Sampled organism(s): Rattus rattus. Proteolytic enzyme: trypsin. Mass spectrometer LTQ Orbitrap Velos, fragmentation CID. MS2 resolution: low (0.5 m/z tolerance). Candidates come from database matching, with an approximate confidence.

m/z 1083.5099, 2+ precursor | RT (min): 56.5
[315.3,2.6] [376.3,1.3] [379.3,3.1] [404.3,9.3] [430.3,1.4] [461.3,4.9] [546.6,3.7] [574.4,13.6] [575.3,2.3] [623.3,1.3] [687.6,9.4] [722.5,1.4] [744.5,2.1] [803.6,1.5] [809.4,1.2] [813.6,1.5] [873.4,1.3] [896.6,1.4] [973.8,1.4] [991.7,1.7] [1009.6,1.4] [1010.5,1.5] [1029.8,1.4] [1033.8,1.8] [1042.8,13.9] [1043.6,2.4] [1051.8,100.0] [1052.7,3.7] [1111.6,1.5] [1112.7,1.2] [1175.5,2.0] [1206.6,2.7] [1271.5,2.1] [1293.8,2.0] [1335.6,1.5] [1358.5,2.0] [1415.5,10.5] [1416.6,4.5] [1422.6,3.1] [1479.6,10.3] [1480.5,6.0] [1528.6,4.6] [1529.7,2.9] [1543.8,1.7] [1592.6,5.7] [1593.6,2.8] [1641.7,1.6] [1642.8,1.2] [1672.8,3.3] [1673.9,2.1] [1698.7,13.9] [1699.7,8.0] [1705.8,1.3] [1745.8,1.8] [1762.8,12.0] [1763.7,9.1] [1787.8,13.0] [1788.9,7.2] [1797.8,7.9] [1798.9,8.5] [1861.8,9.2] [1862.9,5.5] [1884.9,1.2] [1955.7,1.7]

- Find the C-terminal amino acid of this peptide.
  Arginine (R).

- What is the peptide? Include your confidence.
  1. (itraq8)-VGLIGSC(cam)TNSSYEDM(ox)GR	near certain

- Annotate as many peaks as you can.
  574.4 -> b3; 1787.8 -> b14; 1762.8 -> y16; 1479.6 -> y13; 687.6 -> b4; 404.3 -> b1; 1763.7 -> y16 M+1; 1788.9 -> b14 M+1; 1480.5 -> y13 M+1; 1592.6 -> y14; 461.3 -> b2; 546.6 -> a3; 1672.8 -> b13; 379.3 -> y3; 1422.6 -> y12; 1593.6 -> y14 M+1; 1206.6 -> b9; 575.3 -> b3 M+1; 744.5 -> b5; 1673.9 -> b13 M+1; 1293.8 -> b10; 1543.8 -> b12; 813.6 -> b6-H2O; 623.3 -> y5; 873.4 -> y7; 376.3 -> a1

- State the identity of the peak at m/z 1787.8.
  You are looking at b14 at m/z 1787.8, which corresponds to the first 14 residues (VGLIGSCTNSSYED), charge 1+.